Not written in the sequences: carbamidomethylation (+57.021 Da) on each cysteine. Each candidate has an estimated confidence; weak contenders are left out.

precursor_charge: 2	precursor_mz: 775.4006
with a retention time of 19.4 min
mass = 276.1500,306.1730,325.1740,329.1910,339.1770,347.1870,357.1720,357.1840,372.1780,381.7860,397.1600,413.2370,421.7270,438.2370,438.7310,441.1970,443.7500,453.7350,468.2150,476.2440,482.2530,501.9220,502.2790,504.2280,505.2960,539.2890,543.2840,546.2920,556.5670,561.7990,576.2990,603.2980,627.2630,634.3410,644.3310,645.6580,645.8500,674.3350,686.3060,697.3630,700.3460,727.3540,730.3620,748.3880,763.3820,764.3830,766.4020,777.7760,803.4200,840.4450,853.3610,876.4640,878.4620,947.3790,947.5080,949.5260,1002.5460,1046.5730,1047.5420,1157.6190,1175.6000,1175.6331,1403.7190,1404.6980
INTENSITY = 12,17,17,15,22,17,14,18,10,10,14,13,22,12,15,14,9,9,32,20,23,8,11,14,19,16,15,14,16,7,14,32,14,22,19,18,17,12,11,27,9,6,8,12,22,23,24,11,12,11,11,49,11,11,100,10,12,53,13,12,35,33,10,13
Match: SSSLEVALEETKEK
Estimated confidence: very high
Formula: C65H112N16O27
Precursor error: -1.1 ppm
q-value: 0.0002
Neutral mass: 1548.787 Da
Annotation:
| m/z | ion |
|---|---|
| 276.15 | y2 |
| 357.17 | b4-18 |
| 372.18 | LEE internal |
| 413.24 | LEVA internal |
| 438.73 | y7^2 |
| 504.23 | b5 |
| 505.30 | y4 |
| 603.30 | b6 |
| 634.34 | y5 |
| 674.34 | b7 |
| 763.38 | y6 |
| 766.40 | prec-18^2 |
| 876.46 | y7 |
| 947.51 | y8 |
| 1046.57 | y9 |
| 1157.62 | y10-18 |
| 1175.60 | y10 |

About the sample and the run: The biological material was derived from Nicotiana benthamiana. Agroinfiltrated leaves; biotin 200 µM for 6 h; RIPA lysis, desalting, streptavidin bead enrichment, on-bead trypsin digestion; nanoElute 2 with timsTOF Pro 2, DDA. Anti-Flag immunoprecipitation runs on Q Exactive Plus. The digesting enzyme was trypsin.